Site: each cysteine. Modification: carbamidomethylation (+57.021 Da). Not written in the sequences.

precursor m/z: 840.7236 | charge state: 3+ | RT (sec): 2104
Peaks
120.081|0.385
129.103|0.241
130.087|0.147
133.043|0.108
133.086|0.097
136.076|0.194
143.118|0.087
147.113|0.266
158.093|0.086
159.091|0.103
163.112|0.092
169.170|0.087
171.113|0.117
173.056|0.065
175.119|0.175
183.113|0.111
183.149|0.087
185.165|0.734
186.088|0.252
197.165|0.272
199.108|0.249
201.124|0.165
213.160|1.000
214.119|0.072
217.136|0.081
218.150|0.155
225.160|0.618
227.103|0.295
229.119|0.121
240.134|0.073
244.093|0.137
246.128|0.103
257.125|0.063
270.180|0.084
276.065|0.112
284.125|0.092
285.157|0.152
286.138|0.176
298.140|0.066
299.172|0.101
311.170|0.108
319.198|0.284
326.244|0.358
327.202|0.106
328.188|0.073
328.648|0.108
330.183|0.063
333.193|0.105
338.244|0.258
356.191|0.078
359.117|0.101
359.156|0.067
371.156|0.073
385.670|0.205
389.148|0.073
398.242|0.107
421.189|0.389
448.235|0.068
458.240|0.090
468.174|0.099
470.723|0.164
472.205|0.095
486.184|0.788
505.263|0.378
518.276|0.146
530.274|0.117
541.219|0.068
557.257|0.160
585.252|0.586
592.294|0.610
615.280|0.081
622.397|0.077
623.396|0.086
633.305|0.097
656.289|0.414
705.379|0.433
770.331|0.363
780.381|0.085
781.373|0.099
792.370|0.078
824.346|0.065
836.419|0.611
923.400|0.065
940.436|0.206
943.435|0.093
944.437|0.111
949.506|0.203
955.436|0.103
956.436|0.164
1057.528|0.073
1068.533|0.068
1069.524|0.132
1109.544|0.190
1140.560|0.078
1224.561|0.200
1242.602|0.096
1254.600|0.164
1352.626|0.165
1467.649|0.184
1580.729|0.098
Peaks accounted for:
147.113: y_1+
218.150: y_2+
319.198: y_3+
505.263: y_5+
592.294: y_6+
705.379: y_7+
836.419: y_8+
949.506: y_9+
1109.544: y_10+
1224.561: y_11+
1352.626: y_13+
1467.649: y_14+
1580.729: y_15+
227.103: b_2+
284.125: b_3+
371.156: b_4+
486.184: b_5+
585.252: b_6+
656.289: b_7+
770.331: b_8+
940.436: b_10+
129.103: y_1-H2O+
130.087: y_1-NH3+
201.124: y_2-NH3+
468.174: b_5-H2O+
824.346: b_9-NH3+
199.108: a_2+
557.257: a_6+
143.118: internal VA-CO
158.093: internal AN-CO
171.113: internal VA
173.056: internal DG
185.165: internal VL-CO
186.088: internal AN
213.160: internal VL
229.119: internal LD
244.093: internal DGA
257.125: internal ANA
276.065: internal DC
285.157: internal VAN
286.138: internal DVA
328.188: internal VLD
356.191: internal VANA
359.117: internal DGAD
359.156: internal GSDV
389.148: internal DCI
398.242: internal NAVL
133.043: imm C(cam)
Top hit: (+26)-AEGSDVANAVLDGADCIMLSGETAK (good)
Modified residues: an acetaldehyde adduct on the N-terminus
Monoisotopic mass: 2519.1520 Da
Precursor error: -1.2 ppm
Explained intensity: 62%
Backbone bonds with an ion: 20 of 24
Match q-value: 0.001
Order not fixed by the main ion series: A1-E2, A9-V10, G13-A14, G21-E22

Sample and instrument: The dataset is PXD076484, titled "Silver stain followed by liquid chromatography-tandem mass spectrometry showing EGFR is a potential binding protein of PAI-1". The sample under study is from Homo sapiens. Conditions of this sample: strain: Panc-1; material: pancreatic ductal adenocarcinoma cells; treatment: pull-down with bait Flag-PAI-1; extract: anti-Flag immunoprecipitate. The proteins had been digested by trypsin. The instrument was Q Exactive Plus, and the fragmentation method was HCD.